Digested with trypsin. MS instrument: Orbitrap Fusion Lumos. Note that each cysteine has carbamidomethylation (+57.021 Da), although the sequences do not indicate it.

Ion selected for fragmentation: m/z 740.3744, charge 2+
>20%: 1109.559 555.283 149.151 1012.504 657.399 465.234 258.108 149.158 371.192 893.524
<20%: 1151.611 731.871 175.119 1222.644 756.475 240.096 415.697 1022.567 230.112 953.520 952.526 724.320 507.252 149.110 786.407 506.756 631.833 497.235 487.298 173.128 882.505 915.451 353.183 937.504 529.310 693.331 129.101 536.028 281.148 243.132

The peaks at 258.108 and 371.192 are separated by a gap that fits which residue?
Taking the difference yields 113.084, in agreement with leucine or isoleucine (L/I), residue mass 113.084.

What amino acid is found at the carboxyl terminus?
That is arginine (R).

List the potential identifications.
QELPPEEQGPSIR
Assignment confidence: 99%
Alternatives: none

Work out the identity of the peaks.
175.12: y1, 230.11: a2, 240.10: b2-H2O, 243.13: internal EL, 258.11: b2, 353.18: b3-H2O, 371.19: b3, 506.76: y9++, 529.31: y5, 555.28: y10++, 786.41: y7, 915.45: y8, 1012.50: y9, 1109.56: y10, 1222.64: y11
Likely interfering peptide: SLQEEHVAVAQLR (2+), giving 487.30: y4, 657.40: y6, 724.32: b6, 756.48: y7, 1022.57: y9, 1151.61: y10